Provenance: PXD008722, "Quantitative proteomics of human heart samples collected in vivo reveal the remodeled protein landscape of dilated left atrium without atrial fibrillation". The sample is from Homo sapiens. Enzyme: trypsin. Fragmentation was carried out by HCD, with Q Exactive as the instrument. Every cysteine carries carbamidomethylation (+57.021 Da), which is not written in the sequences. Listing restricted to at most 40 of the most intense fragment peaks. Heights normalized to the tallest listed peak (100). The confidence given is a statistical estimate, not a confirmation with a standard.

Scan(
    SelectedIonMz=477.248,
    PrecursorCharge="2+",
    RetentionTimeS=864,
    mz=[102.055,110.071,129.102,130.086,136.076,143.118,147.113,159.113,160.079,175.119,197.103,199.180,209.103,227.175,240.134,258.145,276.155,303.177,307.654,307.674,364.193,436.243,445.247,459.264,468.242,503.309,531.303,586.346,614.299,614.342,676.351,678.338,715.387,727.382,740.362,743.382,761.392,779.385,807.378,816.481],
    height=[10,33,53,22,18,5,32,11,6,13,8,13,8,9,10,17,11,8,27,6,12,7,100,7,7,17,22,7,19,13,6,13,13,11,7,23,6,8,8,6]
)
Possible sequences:
1. GRFGIM[Oxidation]EK: 99%
Mods: oxidation on M6; Elemental formula: C41H68N12O12S; Share of listed intensity explained: 59%
Labelled peaks: {"imm E": 102.055, "y1-H2O+": 129.102, "y1-NH3+": 130.086, "y1+": 147.113, "b2-NH3+": 197.103, "y2-H2O+": 258.145, "y2+": 276.155, "parent-CH4SO++": 445.247, "parent-H2O++": 468.242, "a5+": 503.309, "b5+": 531.303, "b6-CH4SO+": 614.342, "b6+": 678.338, "y6+": 740.362, "b7-CH4SO+": 743.382, "a7+": 779.385, "b7+": 807.378}